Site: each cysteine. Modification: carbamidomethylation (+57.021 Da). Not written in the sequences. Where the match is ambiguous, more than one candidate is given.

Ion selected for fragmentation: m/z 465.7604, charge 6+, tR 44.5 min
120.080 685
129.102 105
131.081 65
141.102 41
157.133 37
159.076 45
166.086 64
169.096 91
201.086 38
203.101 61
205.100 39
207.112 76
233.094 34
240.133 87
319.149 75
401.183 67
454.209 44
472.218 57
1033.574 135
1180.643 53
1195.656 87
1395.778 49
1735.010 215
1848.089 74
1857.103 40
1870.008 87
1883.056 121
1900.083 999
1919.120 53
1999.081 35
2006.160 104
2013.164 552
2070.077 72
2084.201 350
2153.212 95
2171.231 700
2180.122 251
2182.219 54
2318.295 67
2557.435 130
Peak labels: 166.09 = y(1) | 1900.08 = y(15) | 2013.16 = y(16) | 2084.20 = y(17) | 2171.23 = y(18) | 2318.30 = y(19) | 2557.44 = y(22) | 233.09 = b(2) | 401.18 = b(4) | 472.22 = b(5) | 1883.06 = y(15)-NH3 | 2153.21 = y(18)-H2O | 454.21 = b(5)-H2O | 205.10 = a(2) | 131.08 = internal-SA-CO | 141.10 = internal-PA-CO | 159.08 = internal-SA | 169.10 = internal-PA | 240.13 = internal-PAA | 120.08 = imm. F
Rank 1: MTPAAFSALPRWKQQNLKKEKGLF - 90%
Mods: none
Mass error: -0.8 ppm
Intensity explained: 72%
Backbone bonds with an ion: 8 of 23
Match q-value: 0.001
Source protein: Villin-1 (VIL1, P09327)
Species: Homo sapiens
Neutral mass: 2788.519 Da

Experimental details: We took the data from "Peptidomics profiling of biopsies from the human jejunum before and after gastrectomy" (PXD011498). The material is from Homo sapiens. Experimental condition: material: jejunum biopsy tissue; extract: peptides, guanidine HCl homogenate, acetonitrile precipitation, HLB solid phase extraction, reduced and alkylated. Keep in mind that nobody digested this sample with a protease before measuring it. MS used: Q Exactive.